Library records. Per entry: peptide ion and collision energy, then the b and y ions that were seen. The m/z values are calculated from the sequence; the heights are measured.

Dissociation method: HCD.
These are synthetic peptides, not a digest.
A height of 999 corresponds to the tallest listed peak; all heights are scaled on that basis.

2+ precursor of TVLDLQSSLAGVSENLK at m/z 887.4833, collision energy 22
147.1128 83 y1
201.1234 278 b2
260.1969 55 y2
314.2074 111 b3
374.2398 111 y3
429.2344 305 b4
503.2824 139 y4
542.3184 278 b5
590.3144 999 y5
670.3770 305 b6
673.3698 55 y13++
689.3828 111 y6
730.8832 55 y14++
746.4043 888 y7
757.4091 194 b7
787.4252 500 y15++
817.4414 694 y8
844.4411 83 b8
930.5255 278 y9
957.5251 139 b9
1017.5575 361 y10
1028.5623 222 b10
1085.5837 83 b11
1104.5895 721 y11
1184.6521 250 b12
1232.6481 444 y12
1271.6842 28 b13
1345.7322 139 y13
1460.7592 194 y14
1573.8431 83 y15
1627.8538 55 b16

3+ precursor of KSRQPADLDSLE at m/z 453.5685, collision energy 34
148.0604 999 y1
261.1445 50 y2
334.6956 50 b6++
372.2354 20 b3
392.2090 270 b7++
448.7511 210 b8++
500.2939 40 b4
506.2645 380 b9++
549.7805 360 b10++
606.3226 40 b11++
668.3839 30 b6
783.4108 100 b7
896.4948 30 b8
1011.5218 40 b9
1098.5538 40 b10

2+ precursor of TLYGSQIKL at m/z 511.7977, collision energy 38
215.1390 785 b2
260.1969 928 y2
373.2809 214 y3
588.3715 214 y5
645.3930 571 y6
808.4564 999 y7

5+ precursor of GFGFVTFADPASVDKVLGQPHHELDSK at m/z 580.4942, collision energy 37
147.1128 223 y1
205.0972 592 b2
234.1448 999 y2
262.1186 315 b3
349.1718 92 y3
364.6823 26 y6++
409.1870 145 b4
433.2118 39 y7++
462.2558 145 y4
481.7382 171 y8++
508.2554 66 b5
574.2782 92 y10++
591.2985 223 y5
596.9795 66 y16+++
609.3031 66 b6
620.6585 79 y17+++
630.8202 131 y11++
653.0095 237 y18+++
680.3544 105 y12++
691.3517 39 y19+++
728.3574 329 y6
744.4019 105 y13++
756.3715 26 b7
801.9153 92 y14++
851.4496 39 y15++
865.4163 92 y7
894.9656 118 y16++
930.4841 105 y17++
962.4690 421 y8
979.0105 131 y18++
1090.5276 13 y9
1110.5255 13 b11
1147.5491 171 y10
1260.6332 131 y11
1359.7015 66 y12
1487.7965 13 y13

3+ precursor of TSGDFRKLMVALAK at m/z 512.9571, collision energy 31
147.1128 280 y1
189.0870 280 b2
218.1499 160 y2
331.2340 40 y3
361.1354 30 b4
402.2711 90 y4
453.2456 40 b8++
501.3395 40 y5
518.7659 30 b9++
588.8679 480 y10++
603.8186 30 b11++
632.3800 80 y6
646.3814 100 y11++
660.3607 40 b12++
674.8921 999 y12++
718.4081 889 y13++
792.3999 40 b7

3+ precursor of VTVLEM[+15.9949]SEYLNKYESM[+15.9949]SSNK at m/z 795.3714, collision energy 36
147.1128 195 y1
201.1234 999 b2
261.1557 341 y2
300.1918 110 b3
348.1878 280 y3
413.2758 37 b4
435.2198 353 y4
545.2477 37 y9++
582.2552 85 y5
602.2692 61 y10++
658.8112 49 y11++
669.2872 378 y6
740.3428 110 y12++
798.3298 280 y7
848.3802 134 y14++
858.4135 73 b14++
921.8979 49 y15++
961.3931 414 y8
986.4191 85 y16++
1042.9612 61 y17++
1089.4882 183 y9
1092.4954 49 y18++
1203.5310 244 y10
1316.6151 134 y11
1479.6785 97 y12

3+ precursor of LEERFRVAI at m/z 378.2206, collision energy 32
132.1019 130 y1
203.1390 70 y2
243.1339 20 b2
381.2427 80 y6++
416.2272 60 b6++
445.7640 360 y7++
458.3085 30 y4
465.7614 30 b7++
501.2800 210 b8++
510.2853 999 y8++
605.3770 80 y5

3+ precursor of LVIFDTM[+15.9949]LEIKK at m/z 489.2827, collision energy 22
213.1598 180 b2
326.2438 10 b3
439.7544 20 y7++
497.2679 30 y8++
570.8021 180 y9++
627.3441 999 y10++
676.8784 110 y11++
993.5285 20 y8